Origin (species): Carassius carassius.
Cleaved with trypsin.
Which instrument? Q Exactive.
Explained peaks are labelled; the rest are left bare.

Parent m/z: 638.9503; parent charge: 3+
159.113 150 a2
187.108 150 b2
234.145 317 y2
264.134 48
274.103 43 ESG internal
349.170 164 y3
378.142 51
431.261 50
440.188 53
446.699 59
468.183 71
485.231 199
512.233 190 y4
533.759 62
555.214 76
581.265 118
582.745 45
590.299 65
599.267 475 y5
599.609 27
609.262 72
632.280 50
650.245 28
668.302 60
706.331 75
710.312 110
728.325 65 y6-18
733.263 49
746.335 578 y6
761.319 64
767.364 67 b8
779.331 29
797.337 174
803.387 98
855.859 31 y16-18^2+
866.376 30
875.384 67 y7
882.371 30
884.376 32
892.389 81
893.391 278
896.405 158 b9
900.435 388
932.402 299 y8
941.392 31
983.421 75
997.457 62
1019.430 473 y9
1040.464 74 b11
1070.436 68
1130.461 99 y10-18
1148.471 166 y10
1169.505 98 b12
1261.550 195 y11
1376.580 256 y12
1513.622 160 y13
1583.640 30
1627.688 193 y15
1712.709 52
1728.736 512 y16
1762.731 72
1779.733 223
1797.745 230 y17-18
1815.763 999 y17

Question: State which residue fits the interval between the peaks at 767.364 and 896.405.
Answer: They sit 129.041 apart, and that matches glutamate (E) (residue mass 129.043).

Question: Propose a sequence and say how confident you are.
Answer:
* VSTGGHDLESGEFSYDSK	99%

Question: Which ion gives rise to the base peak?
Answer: m/z 1815.763 is identified as y17, representing the last 17 residues (STGGHDLESGEFSYDSK), charge 1+.

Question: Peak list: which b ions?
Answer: b2, b8, b9, b11 and b12.

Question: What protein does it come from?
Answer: Ependymin-1 (epd1, P13506, Carassius auratus), residues 40 to 57 (not unique: other genes encoding it, 1).